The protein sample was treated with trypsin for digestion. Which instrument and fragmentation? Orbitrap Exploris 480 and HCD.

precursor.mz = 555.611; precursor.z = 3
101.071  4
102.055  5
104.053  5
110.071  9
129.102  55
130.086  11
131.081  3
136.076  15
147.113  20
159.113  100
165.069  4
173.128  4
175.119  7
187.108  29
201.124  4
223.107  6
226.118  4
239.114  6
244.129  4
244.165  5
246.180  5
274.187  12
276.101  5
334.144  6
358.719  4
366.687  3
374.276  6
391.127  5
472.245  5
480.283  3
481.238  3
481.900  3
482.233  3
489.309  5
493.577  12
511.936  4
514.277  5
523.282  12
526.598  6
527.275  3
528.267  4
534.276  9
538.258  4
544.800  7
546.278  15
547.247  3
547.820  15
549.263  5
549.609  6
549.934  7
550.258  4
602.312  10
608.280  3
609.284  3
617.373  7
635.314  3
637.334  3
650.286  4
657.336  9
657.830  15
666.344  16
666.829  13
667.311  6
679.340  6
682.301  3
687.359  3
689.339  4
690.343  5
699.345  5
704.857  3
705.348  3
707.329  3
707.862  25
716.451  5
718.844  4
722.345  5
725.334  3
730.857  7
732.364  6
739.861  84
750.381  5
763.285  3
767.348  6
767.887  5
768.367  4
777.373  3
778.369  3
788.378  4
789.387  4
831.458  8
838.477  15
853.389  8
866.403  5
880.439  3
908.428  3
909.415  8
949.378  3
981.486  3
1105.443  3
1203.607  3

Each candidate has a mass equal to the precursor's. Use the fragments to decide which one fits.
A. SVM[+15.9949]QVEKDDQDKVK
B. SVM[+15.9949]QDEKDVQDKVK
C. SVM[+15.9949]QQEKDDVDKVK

The answer is B, SVM[+15.9949]QDEKDVQDKVK. b and y ions with a match: 12 for A, 17 for B and 11 for C.

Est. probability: 0.99
Annotated peaks: y_1 = 147.113; y_2 = 246.180; y_3 = 374.276; y_4 = 489.309; y_5 = 617.373; y_6^2 = 358.719; y_7 = 831.458; y_8^2 = 480.283; y_9^2 = 544.800; y_10 = 1203.607; y_10^2 = 602.312; y_11^2 = 666.344; y_12^2 = 739.861; y_12^3 = 493.577; y_13^2 = 789.387; y_13^3 = 526.598; b_2 = 187.108; b_3 = 334.144; b_8 = 949.378; y_1-H2O = 129.102; y_1-NH3 = 130.086; y_11-H2O^2 = 657.336; y_11-NH3^2 = 657.830; y_12-CH4SO^2 = 707.862; y_12-H2O^2 = 730.857; a_2 = 159.113; precursor-CH4SO^3 = 534.276; precursor-H2O^3 = 549.609; precursor-NH3^3 = 549.934; internal-KD = 244.129; internal-M[+15.9949]Q = 276.101; internal-M[+15.9949]QD = 391.127; Q immonium = 101.071; E immonium = 102.055; M immonium = 104.053